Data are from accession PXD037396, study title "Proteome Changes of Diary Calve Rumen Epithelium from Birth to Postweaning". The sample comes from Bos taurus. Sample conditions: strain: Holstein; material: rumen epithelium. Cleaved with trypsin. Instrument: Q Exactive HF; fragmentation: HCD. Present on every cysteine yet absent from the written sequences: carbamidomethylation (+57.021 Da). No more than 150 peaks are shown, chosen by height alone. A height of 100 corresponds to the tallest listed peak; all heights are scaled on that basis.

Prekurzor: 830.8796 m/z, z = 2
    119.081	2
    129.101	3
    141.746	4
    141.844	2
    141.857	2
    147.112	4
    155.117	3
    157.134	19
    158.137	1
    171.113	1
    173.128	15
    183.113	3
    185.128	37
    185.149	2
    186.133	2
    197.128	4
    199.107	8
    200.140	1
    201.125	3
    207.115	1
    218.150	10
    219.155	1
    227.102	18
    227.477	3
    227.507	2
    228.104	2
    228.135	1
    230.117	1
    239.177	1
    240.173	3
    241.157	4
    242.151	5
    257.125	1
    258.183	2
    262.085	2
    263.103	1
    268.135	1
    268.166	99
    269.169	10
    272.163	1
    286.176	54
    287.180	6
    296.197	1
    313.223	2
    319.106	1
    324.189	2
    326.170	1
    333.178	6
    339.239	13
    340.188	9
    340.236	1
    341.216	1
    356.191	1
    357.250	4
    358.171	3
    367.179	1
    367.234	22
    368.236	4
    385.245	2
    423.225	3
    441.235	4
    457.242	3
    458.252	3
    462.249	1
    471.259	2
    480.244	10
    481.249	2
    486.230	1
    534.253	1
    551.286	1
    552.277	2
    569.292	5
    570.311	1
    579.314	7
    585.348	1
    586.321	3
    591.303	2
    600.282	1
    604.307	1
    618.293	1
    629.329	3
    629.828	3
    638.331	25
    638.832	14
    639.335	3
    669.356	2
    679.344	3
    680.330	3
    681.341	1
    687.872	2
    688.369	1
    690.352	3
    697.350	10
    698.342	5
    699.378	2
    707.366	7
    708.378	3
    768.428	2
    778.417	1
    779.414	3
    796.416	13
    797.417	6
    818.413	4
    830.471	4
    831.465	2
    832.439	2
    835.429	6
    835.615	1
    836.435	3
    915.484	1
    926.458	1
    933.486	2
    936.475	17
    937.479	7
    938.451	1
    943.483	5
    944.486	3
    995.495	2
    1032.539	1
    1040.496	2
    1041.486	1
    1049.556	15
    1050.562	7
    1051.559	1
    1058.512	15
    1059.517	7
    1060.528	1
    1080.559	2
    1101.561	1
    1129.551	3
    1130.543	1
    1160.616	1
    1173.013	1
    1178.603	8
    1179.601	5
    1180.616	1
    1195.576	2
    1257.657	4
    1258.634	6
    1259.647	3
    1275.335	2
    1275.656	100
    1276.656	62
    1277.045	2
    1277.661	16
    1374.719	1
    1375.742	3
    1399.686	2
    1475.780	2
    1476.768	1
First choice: TCGFDFTGAIEDISK (0.90)
Chemical formula: C72H109N17O26S; Monoisotopic mass: 1659.7450 Da; Backbone bonds with an ion: 8 of 14; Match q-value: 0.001; Protein's organism: Bos taurus; Residues whose order the peaks leave open: T1-C2, T7-I10, D12-S14
Fragment ions:
m/z 129.101: y1-H2O
m/z 147.112: y1
m/z 262.085: b2
m/z 319.106: b3
m/z 462.249: y4
m/z 591.303: y5
m/z 915.484: y9-H2O
m/z 933.486: y9
m/z 1080.559: y10
m/z 1195.576: y11
m/z 1399.686: y13
Probable co-eluting peptide: ALTVPELTQQVFDAK (2+, m/z 830.45): b2 185.128, y2 218.150, b3 286.176, y3 333.178, b4 385.245, y4 480.244, y5 579.314, y6 707.366, y7 835.429, y8 936.475, y9 1049.556, y10 1178.603, y11 1275.656, y12 1374.719